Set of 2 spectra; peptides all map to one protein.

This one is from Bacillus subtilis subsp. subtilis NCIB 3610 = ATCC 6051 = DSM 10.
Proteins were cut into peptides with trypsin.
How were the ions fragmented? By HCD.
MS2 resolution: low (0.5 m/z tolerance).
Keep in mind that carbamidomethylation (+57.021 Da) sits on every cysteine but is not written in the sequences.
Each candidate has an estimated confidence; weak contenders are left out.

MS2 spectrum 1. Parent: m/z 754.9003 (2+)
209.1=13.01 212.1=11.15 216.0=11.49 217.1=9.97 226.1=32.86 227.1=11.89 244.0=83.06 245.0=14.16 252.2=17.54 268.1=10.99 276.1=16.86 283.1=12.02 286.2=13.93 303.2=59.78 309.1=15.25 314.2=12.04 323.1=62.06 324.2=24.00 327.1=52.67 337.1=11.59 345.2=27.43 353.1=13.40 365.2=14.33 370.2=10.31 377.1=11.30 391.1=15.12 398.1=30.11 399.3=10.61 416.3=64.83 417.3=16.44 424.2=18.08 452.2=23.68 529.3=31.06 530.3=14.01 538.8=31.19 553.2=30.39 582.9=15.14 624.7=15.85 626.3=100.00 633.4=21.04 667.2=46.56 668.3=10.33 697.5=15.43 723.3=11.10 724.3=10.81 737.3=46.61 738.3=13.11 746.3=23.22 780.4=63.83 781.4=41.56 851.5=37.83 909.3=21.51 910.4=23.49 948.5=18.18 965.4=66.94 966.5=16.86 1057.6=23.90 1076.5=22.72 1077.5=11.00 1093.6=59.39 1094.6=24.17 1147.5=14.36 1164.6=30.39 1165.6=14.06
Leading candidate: DGATAQNALNHIKR
Reliability: 99%
Peak identities:
216.0 a3+
226.1 b3-H2O+
244.0 b3+
286.2 y2-NH3+
303.2 y2+
327.1 b4-H2O+
345.2 b4+
398.1 b5-H2O+ or y3-H2O+
416.3 y3+ or b5+
553.2 y4+
582.9 y10++
633.4 y11++
667.2 y5+
668.3 y5+ iso1
697.5 y13++
780.4 y6+
781.4 y6+ iso1
851.5 y7+
948.5 y8-NH3+
965.4 y8+
966.5 y8+ iso1
1076.5 b11-NH3+ or y9-NH3+
1093.6 y9+
1094.6 y9+ iso1
1164.6 y10+
1165.6 y10+ iso1

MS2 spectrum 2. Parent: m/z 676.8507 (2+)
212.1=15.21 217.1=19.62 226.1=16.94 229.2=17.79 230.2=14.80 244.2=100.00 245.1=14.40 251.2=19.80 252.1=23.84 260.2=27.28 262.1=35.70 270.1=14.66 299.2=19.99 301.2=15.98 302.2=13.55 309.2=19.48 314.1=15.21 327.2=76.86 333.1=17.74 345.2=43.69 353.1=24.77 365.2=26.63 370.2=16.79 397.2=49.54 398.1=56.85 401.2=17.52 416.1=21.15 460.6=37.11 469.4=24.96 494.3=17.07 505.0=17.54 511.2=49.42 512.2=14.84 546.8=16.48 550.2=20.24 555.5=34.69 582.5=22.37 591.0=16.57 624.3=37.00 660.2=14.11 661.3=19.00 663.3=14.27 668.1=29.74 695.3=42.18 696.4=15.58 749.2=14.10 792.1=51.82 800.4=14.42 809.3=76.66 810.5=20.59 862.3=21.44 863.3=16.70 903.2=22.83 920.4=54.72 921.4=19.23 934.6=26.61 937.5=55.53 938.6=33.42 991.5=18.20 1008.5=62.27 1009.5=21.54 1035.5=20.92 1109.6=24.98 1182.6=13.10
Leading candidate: DGATAQNALNHIK
Reliability: 99%
Peak identities:
226.1 b3-H2O+
244.2 b3+
260.2 y2+
327.2 b4-H2O+
345.2 b4+
397.2 y3+
398.1 b5-H2O+
416.1 b5+
469.4 y8++
494.3 y4-NH3+
505.0 y9++
511.2 y4+
512.2 y4+ iso1
555.5 y10++
591.0 y11++
624.3 y5+
668.1 prec-H2O++
695.3 y6+
696.4 y6+ iso1
809.3 y7+
810.5 y7+ iso1
937.5 y8+
938.6 y8+ iso1
991.5 y9-NH3+
1008.5 y9+
1009.5 y9+ iso1
1109.6 y10+

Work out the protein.
Dihydrolipoyllysine-residue acetyltransferase component of pyruvate dehydrogenase complex (pdhC, P21883).

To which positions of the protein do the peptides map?
DGATAQNALNHIK (417-429), DGATAQNALNHIKR (417-430).

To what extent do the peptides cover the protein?
Residues covered: 14; residues in the protein: 442; coverage: 3%.